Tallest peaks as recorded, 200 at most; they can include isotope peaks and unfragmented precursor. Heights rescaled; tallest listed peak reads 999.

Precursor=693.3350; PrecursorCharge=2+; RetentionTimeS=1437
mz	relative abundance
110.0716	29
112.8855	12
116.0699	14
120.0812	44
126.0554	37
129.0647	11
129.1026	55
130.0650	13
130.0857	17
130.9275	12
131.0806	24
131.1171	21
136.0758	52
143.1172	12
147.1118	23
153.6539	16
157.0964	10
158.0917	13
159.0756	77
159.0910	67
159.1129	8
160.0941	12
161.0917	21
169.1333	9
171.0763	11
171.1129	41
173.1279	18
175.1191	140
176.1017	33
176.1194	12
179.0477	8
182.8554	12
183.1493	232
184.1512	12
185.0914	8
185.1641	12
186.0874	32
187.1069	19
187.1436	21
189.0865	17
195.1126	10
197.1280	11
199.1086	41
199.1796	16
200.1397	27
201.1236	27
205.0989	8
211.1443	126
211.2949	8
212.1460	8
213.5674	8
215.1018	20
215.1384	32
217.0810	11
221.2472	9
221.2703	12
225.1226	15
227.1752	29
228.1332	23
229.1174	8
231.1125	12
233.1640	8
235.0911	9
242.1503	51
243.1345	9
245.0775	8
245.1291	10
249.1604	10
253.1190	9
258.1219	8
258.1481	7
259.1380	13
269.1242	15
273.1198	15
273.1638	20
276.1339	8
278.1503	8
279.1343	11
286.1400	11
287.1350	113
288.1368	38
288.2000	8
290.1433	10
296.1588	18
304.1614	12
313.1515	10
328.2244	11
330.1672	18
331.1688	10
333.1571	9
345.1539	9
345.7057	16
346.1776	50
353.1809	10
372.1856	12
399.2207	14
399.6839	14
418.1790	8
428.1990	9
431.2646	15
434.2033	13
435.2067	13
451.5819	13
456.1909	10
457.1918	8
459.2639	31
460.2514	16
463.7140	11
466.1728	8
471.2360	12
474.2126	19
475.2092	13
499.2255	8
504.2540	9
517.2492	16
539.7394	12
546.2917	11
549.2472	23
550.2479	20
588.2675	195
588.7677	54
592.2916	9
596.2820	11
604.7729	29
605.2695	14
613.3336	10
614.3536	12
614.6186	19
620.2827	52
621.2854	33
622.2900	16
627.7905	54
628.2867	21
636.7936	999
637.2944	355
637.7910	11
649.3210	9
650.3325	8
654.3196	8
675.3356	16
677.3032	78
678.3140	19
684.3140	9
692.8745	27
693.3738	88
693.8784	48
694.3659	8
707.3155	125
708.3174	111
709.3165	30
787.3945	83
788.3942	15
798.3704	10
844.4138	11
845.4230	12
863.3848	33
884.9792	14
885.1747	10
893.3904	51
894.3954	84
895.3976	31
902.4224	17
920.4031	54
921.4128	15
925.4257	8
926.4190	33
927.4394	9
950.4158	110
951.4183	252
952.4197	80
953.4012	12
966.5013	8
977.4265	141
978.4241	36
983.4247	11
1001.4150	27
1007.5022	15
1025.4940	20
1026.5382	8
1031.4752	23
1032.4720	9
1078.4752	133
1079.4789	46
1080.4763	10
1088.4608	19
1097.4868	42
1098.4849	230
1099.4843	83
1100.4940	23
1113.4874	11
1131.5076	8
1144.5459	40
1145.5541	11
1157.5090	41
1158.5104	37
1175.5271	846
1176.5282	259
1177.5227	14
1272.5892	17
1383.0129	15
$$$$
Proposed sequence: LPPTGGWGC[Carbamidomethyl]GIDR
Est. probability: 99%
Mods: carbamidomethylation on C9 | Monoisotopic mass: 1384.6558 Da | Error: -0.2 ppm | Protein: Lysine--tRNA ligase, cytoplasmic (KRS1, P15180) | Residues: 544-556 | Species: Saccharomyces cerevisiae | Measured neutral mass: 1384.655 Da | Cleavage: one end was not made by the enzyme
Explained peaks: y1 175.1191, y2 290.1433, y4 460.2514, y5 620.2827, y6 677.3032, y7 863.3848, y8 920.4031, y9 977.4265, y10 1078.4752, y10²⁺ 539.7394, y11 1175.5271, y11²⁺ 588.2675, y12 1272.5892, y12²⁺ 636.7936, b2 211.1443, b9 926.4190, y1-NH3 158.0917, y2-NH3 273.1198, y11-H2O 1157.5090, y12-H2O²⁺ 627.7905, a2 183.1493, int(TG-CO) 131.0806, int(GI-CO) 143.1172, int(TG) 159.0756, int(GI) 171.1129, int(PP) 195.1126, int(PT) 199.1086, int(ID-CO) 201.1236, int(ID) 229.1174, int(PPT-H2O) 278.1503, int(GID) 286.1400, int(PPT) 296.1588, int(PTGG) 313.1515, int(PPTG) 353.1809, int(PPTGGW) 596.2820, immonium W 159.0910, immonium W M+1 160.0941, a2 M+1 184.1512, b2 M+1 212.1460, y11²⁺ M+1 588.7677, y5 M+1 621.2854, y5 M+2 622.2900, y12-H2O²⁺ M+1 628.2867, y12²⁺ M+1 637.2944, y12²⁺ M+2 637.7910, y8 M+1 921.4128, y9 M+1 978.4241, y10 M+1 1079.4789, y10 M+2 1080.4763, y11-H2O M+1 1158.5104, y11 M+1 1176.5282, y11 M+2 1177.5227

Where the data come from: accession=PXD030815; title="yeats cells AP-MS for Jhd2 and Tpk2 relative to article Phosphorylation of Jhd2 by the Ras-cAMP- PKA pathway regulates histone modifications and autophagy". The sample originates from Saccharomyces cerevisiae. Conditions of this sample: material: affinity-purified protein complexes from cell lysate; medium: YPD rich medium; time: grown to OD600 1.0; extract: anti-FLAG or IgG bead affinity purification, on-bead trypsin digest. Proteins were subjected to digestion with trypsin. Precursors were fragmented using HCD; instrument: Q Exactive HF.